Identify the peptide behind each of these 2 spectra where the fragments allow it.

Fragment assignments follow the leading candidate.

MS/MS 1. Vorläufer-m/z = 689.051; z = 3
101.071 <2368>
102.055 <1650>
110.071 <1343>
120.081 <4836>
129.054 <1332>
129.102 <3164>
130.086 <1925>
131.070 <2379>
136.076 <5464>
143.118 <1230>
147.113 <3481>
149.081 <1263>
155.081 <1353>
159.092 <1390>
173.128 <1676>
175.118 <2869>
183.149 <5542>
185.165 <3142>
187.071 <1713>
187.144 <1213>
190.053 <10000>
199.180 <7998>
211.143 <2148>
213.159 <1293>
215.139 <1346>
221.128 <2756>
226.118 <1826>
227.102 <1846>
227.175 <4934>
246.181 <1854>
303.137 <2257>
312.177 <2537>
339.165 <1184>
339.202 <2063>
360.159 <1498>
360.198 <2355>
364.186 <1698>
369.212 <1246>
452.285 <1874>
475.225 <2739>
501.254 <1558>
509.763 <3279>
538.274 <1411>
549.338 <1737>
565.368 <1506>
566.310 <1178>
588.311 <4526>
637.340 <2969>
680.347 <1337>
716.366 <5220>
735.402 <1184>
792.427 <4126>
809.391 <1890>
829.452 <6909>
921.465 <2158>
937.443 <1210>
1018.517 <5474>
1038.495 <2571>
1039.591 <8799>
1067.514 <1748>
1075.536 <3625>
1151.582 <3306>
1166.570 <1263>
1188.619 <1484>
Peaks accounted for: 175.118 [y1 +R]; 360.198 [y3 +NA]; 475.225 [y4 +D]; 588.311 [y5 +I]; 716.366 [y6 +Q]; 829.452 [y7 +L]; 1039.591 [y9 +PI]; 227.175 [b2 +II]; 452.285 [b5-H2O]; 565.368 [b6-H2O]; 199.180 [a2]; 339.202 [internal-QPI]; 101.071 [imm Q]; 102.055 [imm E]
Assignment: IIAATIENAQPILQIDNAR isolated at M+1
Match probability: 0.50
Also possible: IIAATIEN(deam)AQPILQIDNAR [0.30]; IIAATIENAQ(deam)PILQIDNAR [0.10]
Protein: Keratin, type I cytoskeletal 16 (KRT16, P08779)
Organism: Homo sapiens

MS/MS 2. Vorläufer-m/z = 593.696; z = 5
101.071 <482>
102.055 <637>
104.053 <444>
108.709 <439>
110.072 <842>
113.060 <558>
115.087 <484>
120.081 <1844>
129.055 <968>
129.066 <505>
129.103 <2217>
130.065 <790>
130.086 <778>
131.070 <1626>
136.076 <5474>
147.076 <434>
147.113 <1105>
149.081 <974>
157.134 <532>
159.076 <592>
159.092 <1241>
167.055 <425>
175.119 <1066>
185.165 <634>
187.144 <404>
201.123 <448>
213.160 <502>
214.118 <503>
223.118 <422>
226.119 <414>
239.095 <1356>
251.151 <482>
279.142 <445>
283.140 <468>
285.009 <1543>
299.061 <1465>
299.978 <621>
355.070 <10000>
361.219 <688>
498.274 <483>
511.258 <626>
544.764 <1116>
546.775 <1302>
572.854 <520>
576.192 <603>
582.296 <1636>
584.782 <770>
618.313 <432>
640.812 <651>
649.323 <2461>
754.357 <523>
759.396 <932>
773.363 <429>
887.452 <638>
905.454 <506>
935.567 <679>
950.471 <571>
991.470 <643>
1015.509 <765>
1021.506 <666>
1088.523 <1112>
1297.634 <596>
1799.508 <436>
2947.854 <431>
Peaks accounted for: 175.119 [y1 +R]; 361.219 [y3 +SV]; 498.274 [y4 +H]; 759.396 [y6 +NF]; 887.452 [y7 +Q]; 1015.509 [y8 +Q]; 1297.634 [y11 +PGQ]; 649.323 [y11++]; 129.066 [b2 +AG]; 950.471 [b11]; 1021.506 [b12 +A]; 511.258 [b12++]; 546.775 [b13++ +A]; 582.296 [b14++ +A]; 640.812 [y11-NH3++]; 101.071 [a2]; 214.118 [internal-AAA]; 283.140 [internal-PGQ]; 110.072 [imm H]; 120.081 [imm F]; 136.076 [imm Y]
Assignment: AGGDLGHLASAAAAAAAAGYPGQQQNFHSVR
Match probability: 0.90
Protein: Forkhead box protein C1 (FOXC1, Q12948)
Organism: Homo sapiens
Specificity: one end was not made by the enzyme

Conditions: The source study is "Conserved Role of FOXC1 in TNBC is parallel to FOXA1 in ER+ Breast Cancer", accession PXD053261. The sample under study is from Homo sapiens. RIME pull-down of endogenous FOXC1 interactors in two triple-negative breast cancer cell lines (BT-549 and Hs578t), compared with matched IgG negative controls, to identify FOXC1 cofactors. Two biological replicates per antibody and cell line. The sample: strain: BT-549; material: cells (chromatin lysate); health: triple-negative breast cancer; medium: RPMI 1640 with 10% FBS; treatment: anti-FOXC1 pull-down; extract: RIME immunoprecipitation, on-bead tryptic digest. The proteins underwent trypsin digestion. The measurements used Q Exactive HF as the mass spectrometer and HCD for fragmentation.